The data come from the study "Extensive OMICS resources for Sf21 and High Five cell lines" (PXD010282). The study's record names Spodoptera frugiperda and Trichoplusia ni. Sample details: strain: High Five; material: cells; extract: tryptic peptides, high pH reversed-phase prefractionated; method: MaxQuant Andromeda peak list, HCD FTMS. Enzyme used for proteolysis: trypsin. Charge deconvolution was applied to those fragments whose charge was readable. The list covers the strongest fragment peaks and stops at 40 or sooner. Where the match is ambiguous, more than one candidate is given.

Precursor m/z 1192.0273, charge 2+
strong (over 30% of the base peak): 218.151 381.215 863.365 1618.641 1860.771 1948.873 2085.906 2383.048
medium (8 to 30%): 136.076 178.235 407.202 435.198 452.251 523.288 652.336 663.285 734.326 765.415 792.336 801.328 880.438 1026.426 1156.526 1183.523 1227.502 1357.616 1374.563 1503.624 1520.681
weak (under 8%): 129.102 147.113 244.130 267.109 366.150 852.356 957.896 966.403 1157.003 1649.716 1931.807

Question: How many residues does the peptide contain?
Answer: 22 amino acid residues.

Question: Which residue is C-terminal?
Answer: K = lysine.

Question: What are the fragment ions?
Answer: 147.113 -> y1 +K, 218.151 -> y2 +A, 381.215 -> y3 +Y, 452.251 -> y4 +A, 523.288 -> y5 +A, 652.336 -> y6 +E, 765.415 -> y7 +L, 880.438 -> y8 +D, 1357.616 -> y12, 1520.681 -> y13 +Y, 1649.716 -> y14 +E, 1948.873 -> y18, 2085.906 -> y19 +H, 1156.526 -> y21^2 +PE, 435.198 -> b4, 663.285 -> b7 +GGN, 734.326 -> b8 +A, 863.365 -> b9 +E, 1026.426 -> b10 +Y, 1227.502 -> b12 +SN, 1374.563 -> b13 +F, 1503.624 -> b14 +E, 1618.641 -> b15 +D, 1860.771 -> b17 +LE, 1931.807 -> b18 +A, 966.403 -> b18^2, 129.102 -> y1-18, 957.896 -> b18-17^2, 407.202 -> a4, 1183.523 -> precursor-17^2, 2383.048 -> precursor, 267.109 -> EH internal, 366.150 -> HGGN internal, 136.076 -> immonium Y

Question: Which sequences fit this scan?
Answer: APEHGGNAEYSNFEDLEAAYAK
Probability correct: 0.99
Could also be: none

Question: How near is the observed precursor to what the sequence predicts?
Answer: Calculated m/z: 1192.0273; error: 0.0 ppm.

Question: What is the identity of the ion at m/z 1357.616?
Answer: m/z 1357.616 is due to y12, that is, the last 12 residues (SNFEDLEAAYAK), charge 1+.

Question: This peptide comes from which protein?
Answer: Tyrosine--tRNA ligase (LOC113503429, A0A7E5WK95, Trichoplusia ni), residues 280 to 301.

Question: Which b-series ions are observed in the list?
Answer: b4, b7, b8, b9, b10, b12, b13, b14, b15, b17 and b18.